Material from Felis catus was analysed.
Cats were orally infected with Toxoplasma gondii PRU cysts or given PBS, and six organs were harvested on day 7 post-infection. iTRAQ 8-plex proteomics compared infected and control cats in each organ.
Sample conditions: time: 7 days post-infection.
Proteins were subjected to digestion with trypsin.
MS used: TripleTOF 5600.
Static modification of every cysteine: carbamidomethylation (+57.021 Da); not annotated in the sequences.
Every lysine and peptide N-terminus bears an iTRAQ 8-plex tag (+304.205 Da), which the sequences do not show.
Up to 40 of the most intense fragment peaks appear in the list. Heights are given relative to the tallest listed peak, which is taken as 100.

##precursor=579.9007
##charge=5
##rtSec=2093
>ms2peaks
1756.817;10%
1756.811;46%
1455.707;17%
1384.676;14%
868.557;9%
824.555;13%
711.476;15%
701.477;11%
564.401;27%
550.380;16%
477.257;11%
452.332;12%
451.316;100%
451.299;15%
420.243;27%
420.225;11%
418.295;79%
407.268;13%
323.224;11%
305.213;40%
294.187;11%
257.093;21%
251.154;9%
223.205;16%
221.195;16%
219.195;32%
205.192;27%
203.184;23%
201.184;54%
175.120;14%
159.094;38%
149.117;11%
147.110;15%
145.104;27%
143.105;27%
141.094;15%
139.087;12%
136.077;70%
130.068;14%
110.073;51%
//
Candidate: DGHEDRLQEAWDYVQAQVK 0.90
Mods: only the fixed ones; Elemental formula: C113[13C]14H195N35[15N]2O40; Explained intensity: 39%; Protein: Tetraspanin (CD82, A0ABI7XLZ7); Location: 164-182; Species: Felis catus; Neutral mass: 2894.467 Da; Residues whose order the peaks leave open: H3-E9, W11-D12, Y13-Q17
What each peak is: 451.316 = y1, 550.380 = y2, 420.243 = b1, 477.257 = b2, 1384.676 = b9, 1455.707 = b10, 1756.817 = b12, 110.073 = imm(H), 136.077 = imm(Y), 159.094 = imm(W), 305.213 = intact tag